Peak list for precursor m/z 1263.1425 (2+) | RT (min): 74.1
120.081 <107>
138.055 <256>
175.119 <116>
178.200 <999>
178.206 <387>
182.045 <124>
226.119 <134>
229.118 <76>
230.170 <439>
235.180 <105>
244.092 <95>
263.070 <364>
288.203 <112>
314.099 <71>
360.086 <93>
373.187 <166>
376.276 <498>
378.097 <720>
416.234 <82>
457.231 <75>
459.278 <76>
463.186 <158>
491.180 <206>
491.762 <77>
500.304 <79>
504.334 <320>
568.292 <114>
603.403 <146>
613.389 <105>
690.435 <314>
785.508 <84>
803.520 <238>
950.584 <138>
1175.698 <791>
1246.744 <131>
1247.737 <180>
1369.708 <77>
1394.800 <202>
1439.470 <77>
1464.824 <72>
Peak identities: 376.276 = y1 +K(+229.16); 504.334 = y2 +Q; 603.403 = y3 +V; 690.435 = y4 +S; 803.520 = y5 +L; 950.584 = y6 +F; 1175.698 = y8 +PQ; 1246.744 = y9 +A; 263.070 = b2 +DM(+15.99); 378.097 = b3 +D; 491.180 = b4 +L; 785.508 = y5-H2O; 314.099 = b3-CH4SO; 360.086 = b3-H2O; 463.186 = a4; 226.119 = int. PQ; 229.118 = int. DL; 244.092 = int. NE; 373.187 = int. PQF; 457.231 = int. DLID; 120.081 = F immonium; 230.170 = intact tag; 1247.737 = y9 iso1
Peptide: DM(+15.99)DLIDVNEAFAPQFLSVQK(+229.16) (prob. 99%)
Modified residues: oxidation on M2 and a TMT 6/10/11-plex tag on K20
Formula: C110[13C]4H178N25[15N]O36S
Theoretical neutral mass: 2524.2722 Da
Precursor mass error: -0.7 ppm
Share of listed intensity explained: 64%
Bond coverage: 11 of 19
Protein's organism: Mus musculus
Measured neutral mass: 2524.270 Da
Stretches of unproven order: D1-M2, I5-F11, P13-Q14

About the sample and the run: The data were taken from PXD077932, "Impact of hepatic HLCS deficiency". Species: Mus musculus. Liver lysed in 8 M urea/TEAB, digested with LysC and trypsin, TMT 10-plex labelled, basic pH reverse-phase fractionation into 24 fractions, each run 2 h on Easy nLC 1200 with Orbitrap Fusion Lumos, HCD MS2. The sample: run type: fraction series; material: liver; genotype: Hlcs floxed; time: 24 h fasted; tmt mix: eGFP-injected control and iCre-injected Hlcs liver knockout; fraction: 13. Protein digestion was performed with trypsin. How were the spectra acquired? On Orbitrap Fusion Lumos, using HCD.